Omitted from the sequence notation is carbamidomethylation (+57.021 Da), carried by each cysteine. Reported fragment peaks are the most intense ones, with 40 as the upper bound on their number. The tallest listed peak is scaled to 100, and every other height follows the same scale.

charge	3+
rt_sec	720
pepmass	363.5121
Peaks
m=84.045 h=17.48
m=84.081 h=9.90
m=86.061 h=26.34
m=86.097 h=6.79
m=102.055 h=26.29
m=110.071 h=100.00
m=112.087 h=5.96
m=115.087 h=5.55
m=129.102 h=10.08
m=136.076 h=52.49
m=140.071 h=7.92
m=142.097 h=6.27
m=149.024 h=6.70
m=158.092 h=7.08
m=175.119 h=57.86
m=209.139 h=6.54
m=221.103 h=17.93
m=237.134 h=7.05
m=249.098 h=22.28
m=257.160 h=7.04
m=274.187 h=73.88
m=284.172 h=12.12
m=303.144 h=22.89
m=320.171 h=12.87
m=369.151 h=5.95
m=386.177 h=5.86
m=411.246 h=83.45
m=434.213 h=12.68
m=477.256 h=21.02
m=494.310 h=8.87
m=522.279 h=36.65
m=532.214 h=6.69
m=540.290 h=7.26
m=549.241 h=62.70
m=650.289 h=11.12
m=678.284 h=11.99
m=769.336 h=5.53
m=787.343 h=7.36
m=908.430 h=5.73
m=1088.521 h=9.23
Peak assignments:
imm E-H2O 84.045
imm E 102.055
imm H 110.071
imm R-NH3 112.087
imm Y 136.076
y1-NH3+ 158.092
y1+ 175.119
int HV-CO 209.139
int HV 237.134
y2-NH3+ 257.160
y2+ 274.187
b2-NH3+ 303.144
b2+ 320.171
int RND 386.177
y3+ 411.246
b3+ 434.213
y4-H2O+ 522.279
b4-NH3+ 532.214
y4+ 540.290
b4+ 549.241
a5+ 650.289
b5+ 678.284
y7-NH3+ 908.430
prec+ 1088.521
Matches: {"YRNDEHVR": "very strong"}
PTMs: none
Bonds covered: 6 of 7
Measured neutral mass: 1087.514 Da

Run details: The sample analysed here came from Schistosoma mansoni. The sample: material: male posterior third (back end); time: adult, 45 days after mouse infection; sex: male. The peptides result from digestion with trypsin.